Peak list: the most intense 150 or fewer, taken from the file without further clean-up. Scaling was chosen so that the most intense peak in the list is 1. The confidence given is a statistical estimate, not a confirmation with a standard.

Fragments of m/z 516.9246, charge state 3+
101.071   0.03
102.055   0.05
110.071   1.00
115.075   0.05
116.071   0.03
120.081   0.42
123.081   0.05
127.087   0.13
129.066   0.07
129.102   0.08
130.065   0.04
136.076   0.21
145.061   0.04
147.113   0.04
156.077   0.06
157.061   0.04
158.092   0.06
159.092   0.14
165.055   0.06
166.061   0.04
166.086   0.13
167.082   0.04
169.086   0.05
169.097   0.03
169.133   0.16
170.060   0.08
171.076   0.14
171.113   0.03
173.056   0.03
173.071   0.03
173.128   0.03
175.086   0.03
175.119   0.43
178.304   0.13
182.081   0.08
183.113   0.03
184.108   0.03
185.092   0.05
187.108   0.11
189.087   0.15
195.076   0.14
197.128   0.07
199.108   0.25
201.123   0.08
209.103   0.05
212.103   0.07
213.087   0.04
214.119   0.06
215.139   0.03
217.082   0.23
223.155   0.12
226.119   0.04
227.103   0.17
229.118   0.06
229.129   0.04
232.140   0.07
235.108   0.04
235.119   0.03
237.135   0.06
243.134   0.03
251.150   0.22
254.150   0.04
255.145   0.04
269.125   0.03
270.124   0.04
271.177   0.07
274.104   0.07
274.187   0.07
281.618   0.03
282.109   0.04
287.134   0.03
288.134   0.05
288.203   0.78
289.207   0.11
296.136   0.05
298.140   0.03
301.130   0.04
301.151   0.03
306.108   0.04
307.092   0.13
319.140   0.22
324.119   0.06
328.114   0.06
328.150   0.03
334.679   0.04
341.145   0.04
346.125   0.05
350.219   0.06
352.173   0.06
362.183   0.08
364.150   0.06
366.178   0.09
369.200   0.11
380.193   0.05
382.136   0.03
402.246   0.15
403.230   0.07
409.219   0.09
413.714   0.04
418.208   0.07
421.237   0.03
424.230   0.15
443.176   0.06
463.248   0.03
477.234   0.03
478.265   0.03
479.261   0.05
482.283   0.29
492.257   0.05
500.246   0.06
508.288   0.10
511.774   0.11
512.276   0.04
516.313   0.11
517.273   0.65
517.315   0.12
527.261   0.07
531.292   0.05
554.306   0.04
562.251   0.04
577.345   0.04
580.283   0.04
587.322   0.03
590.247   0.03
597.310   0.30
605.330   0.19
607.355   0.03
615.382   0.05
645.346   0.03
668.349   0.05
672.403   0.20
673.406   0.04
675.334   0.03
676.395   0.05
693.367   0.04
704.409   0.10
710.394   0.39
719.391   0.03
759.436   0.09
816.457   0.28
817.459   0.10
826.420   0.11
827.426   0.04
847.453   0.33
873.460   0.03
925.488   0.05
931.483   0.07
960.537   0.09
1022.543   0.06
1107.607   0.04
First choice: NPEWPVGTHLVHY
Confidence in the match: secure
PTMs: none
Calculated mass: 1547.7521 Da
Cleavages seen: 10 of 12
Measured neutral mass: 1547.752 Da
Peptide ends: one end was not made by the enzyme
Residues whose order the peaks leave open: N1-P2, G7-T8
Explained peaks: Imm-E at 102.055; Imm-H at 110.071; Imm-Y at 136.076; Imm-W at 159.092; y1 at 182.081; a2 at 184.108; b2-NH3 at 195.076; b2 at 212.103; int. PVG at 254.150; int. GTH at 296.136; y2-H2O at 301.130; y2 at 319.140; b3-NH3 at 324.119; y5++ at 334.679; b3 at 341.145; int. HLV at 350.219; int. GTHL at 409.219; y7++ at 413.714; y3 at 418.208; y8++ at 463.248; int. PVGTH at 492.257; y9++ at 511.774; y9++ iso1 at 512.276; y4 at 531.292; y5 at 668.349; b12-H2O++ at 675.334; y7 at 826.420; y7 iso1 at 827.426; y8 at 925.488; y9 at 1022.543

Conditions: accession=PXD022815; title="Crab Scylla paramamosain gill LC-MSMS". Sample: Scylla paramamosain. Protease: trypsin. The spectra come from Orbitrap Fusion Lumos, and fragmentation was by HCD.